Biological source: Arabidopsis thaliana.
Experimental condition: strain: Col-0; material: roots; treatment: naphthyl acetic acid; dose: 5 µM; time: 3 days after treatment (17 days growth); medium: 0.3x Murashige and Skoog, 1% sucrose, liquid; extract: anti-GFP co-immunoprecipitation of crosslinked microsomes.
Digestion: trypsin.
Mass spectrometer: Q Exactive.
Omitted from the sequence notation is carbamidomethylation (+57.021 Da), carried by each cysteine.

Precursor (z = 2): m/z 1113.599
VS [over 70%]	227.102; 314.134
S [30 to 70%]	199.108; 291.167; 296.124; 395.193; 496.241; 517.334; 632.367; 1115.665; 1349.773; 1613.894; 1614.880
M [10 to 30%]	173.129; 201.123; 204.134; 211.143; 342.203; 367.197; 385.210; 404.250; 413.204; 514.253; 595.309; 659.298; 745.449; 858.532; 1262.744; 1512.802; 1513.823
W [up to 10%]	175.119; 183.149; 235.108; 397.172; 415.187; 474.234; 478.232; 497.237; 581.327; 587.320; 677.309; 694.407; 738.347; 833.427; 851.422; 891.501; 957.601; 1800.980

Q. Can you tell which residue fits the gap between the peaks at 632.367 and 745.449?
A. With a residue mass of 113.084, leucine or isoleucine (L/I) matches the gap of 113.082.

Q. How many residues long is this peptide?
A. Number of residues: 21.

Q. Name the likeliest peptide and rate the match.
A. VTPESVTYSFGTVLLDLLSGK [very likely]

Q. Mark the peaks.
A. 204.134 (y(2) +GK), 291.167 (y(3) +S), 404.250 (y(4) +L), 517.334 (y(5) +L), 632.367 (y(6) +D), 745.449 (y(7) +L), 858.532 (y(8) +L), 957.601 (y(9) +V), 1115.665 (y(11) +GT), 1262.744 (y(12) +F), 1349.773 (y(13) +S), 1613.894 (y(15) +TY), 201.123 (b(2) +VT), 514.253 (b(5) +PES), 891.501 (y(17)-H2O^2), 496.241 (b(5)-H2O), 595.309 (b(6)-H2O), 173.129 (a(2)), 199.108 (int(TP)), 227.102 (int(PE)), 235.108 (int(SF)), 296.124 (int(PES-H2O)), 314.134 (int(PES)), 342.203 (int(LLD)), 413.204 (int(PESV)), 415.187 (int(TPES))

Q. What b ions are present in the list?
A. b2 and b5.

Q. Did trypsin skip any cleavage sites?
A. It has none.

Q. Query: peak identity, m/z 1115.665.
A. That's y(11) at m/z 1115.665, in other words the last 11 residues (GTVLLDLLSGK), charge 1+.